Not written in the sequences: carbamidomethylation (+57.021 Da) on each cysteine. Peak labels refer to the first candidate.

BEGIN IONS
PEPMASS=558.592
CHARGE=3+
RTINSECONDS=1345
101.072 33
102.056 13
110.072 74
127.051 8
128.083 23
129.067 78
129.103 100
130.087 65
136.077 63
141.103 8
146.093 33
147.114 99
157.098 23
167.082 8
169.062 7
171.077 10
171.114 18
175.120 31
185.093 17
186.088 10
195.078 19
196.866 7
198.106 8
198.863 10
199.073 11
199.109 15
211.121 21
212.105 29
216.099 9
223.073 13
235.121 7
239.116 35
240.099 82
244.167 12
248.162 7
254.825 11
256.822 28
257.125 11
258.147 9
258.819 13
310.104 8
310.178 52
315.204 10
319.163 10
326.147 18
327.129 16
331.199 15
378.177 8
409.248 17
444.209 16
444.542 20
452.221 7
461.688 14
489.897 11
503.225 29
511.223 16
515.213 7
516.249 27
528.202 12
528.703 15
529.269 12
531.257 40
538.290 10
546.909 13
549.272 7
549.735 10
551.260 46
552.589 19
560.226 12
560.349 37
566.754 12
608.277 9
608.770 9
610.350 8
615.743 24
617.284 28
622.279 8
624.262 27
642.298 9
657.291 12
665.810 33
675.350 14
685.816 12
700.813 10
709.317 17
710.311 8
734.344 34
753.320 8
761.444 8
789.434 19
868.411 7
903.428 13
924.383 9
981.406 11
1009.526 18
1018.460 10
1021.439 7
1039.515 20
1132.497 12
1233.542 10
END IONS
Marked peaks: 147.114 y1 +K, 310.178 y2 +Y, 409.248 y3 +V, 538.290 y4 +E, 675.350 y5 +H, 903.428 y7 +NN, 452.221 y7(2+), 1018.460 y8 +D, 1132.497 y9 +N, 566.754 y9(2+), 1233.542 y10 +T, 617.284 y10(2+), 665.810 y11(2+) +P, 444.209 y11(3+), 709.317 y12(2+) +S, 257.125 b2 +QQ, 129.103 y1-18, 130.087 y1-17, 608.277 y10-18(2+), 608.770 y10-17(2+), 657.291 y11-17(2+), 700.813 y12-17(2+), 239.116 b2-18, 240.099 b2-17, 326.147 b3-18, 327.129 b3-17, 753.320 b7-18, 981.406 b9-18, 560.226 b10-17(2+), 624.262 b11-18(2+), 101.072 a1, 552.589 precursor-18(3+), 157.098 SP-28 internal, 167.082 SP-18 internal, 171.114 PT-28 internal, 185.093 SP internal, 199.109 PT internal, 216.099 QS internal, 102.056 imm(E), 110.072 imm(H), 136.077 imm(Y), 444.542 y11(3+) 13C
Rank 1: QQSPTNDNNHEVYK [high]
Mods: none | Elemental formula: C69H104N22O27 | Explained intensity: 53% | Backbone bonds with an ion: 11 of 13 | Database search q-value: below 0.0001 | Order taken from the database: none

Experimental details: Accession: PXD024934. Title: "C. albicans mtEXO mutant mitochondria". Organism of origin: Candida albicans. Recorded for this sample: material: isolated mitochondria; extract: FASP trypsin digest. Protein cleavage by trypsin. Acquired on LTQ Orbitrap Elite with HCD.